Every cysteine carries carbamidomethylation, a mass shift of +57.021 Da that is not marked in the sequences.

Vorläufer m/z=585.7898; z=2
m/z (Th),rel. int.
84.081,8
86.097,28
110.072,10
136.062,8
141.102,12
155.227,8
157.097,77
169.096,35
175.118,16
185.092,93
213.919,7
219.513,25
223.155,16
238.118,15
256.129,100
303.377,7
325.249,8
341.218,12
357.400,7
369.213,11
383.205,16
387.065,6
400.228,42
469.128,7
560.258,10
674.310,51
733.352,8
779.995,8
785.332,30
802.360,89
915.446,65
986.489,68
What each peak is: 175.118 [y1] | 400.228 [y3] | 560.258 [y4] | 674.310 [y5] | 802.360 [y6] | 915.446 [y7] | 986.489 [y8] | 185.092 [b2] | 256.129 [b3] | 369.213 [b4] | 383.205 [y3-NH3] | 785.332 [y6-NH3] | 238.118 [b3-H2O] | 157.097 [a2] | 341.218 [a4] | 141.102 [PA-CO internal] | 169.096 [PA internal] | 86.097 [imm. L/I]
Proposed sequence: SPALQNCPQR
Probability correct: 99%
PTMs: only the fixed ones
Formula: C47H79N17O16S
Intensity explained: 85%
Bonds covered: 7 of 9

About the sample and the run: The sample derives from Borreliella burgdorferi. Conditions of this sample: strain: B31-5A4; method: Q Exactive.